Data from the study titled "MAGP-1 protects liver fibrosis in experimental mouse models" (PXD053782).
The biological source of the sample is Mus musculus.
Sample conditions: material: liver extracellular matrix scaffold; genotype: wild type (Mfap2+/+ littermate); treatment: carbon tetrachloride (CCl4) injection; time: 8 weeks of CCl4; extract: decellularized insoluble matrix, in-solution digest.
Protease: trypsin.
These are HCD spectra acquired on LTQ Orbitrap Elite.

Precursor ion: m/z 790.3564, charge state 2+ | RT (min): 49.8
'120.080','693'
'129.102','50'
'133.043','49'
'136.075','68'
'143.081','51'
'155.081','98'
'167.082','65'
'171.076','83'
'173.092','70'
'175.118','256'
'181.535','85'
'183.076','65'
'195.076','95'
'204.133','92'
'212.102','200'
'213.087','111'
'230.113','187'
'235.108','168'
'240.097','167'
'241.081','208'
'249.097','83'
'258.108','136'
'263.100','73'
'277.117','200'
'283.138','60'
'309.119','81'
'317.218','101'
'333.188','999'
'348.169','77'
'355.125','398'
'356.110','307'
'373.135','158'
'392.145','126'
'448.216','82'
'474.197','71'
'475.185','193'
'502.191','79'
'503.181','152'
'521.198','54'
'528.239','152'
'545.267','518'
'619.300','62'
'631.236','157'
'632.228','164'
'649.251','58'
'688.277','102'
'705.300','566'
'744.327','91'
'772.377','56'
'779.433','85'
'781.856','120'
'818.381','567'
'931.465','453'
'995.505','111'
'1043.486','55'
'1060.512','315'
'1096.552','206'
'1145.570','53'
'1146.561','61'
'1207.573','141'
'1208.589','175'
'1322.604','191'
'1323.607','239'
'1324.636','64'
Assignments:
- 120.080: F immonium
- 133.043: C(cam) immonium
- 175.118: y(1)
- 213.087: internal-PD
- 230.113: a(2)
- 235.108: internal-DF-CO
- 240.097: b(2)-H2O
- 241.081: b(2)-NH3
- 258.108: b(2)
- 263.100: internal-DF
- 277.117: internal-FE
- 333.188: y(3)
- 355.125: b(3)-H2O
- 356.110: b(3)-NH3
- 373.135: b(3)
- 392.145: internal-EDF
- 448.216: y(4)
- 502.191: b(4)-H2O
- 503.181: b(4)-NH3
- 528.239: y(5)-NH3
- 545.267: y(5)
- 631.236: b(5)-H2O
- 649.251: b(5)
- 688.277: y(6)-NH3
- 705.300: y(6)
- 744.327: b(6)-H2O
- 818.381: y(7)
- 931.465: y(8)
- 1043.486: y(9)-NH3
- 1060.512: y(9)
- 1207.573: y(10)
- 1322.604: y(11)
- 1323.607: y(11) isotope
Peptide call: QEDFELLC[Carbamidomethyl]PDGTR (99%)
Modified residues: carbamidomethylation on C8
Precursor mass error: -0.1 ppm
Intensity explained: 74%
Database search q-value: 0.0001
Measured neutral mass: 1578.698 Da
Order not fixed by the main ion series: Q1-E2, G11-T12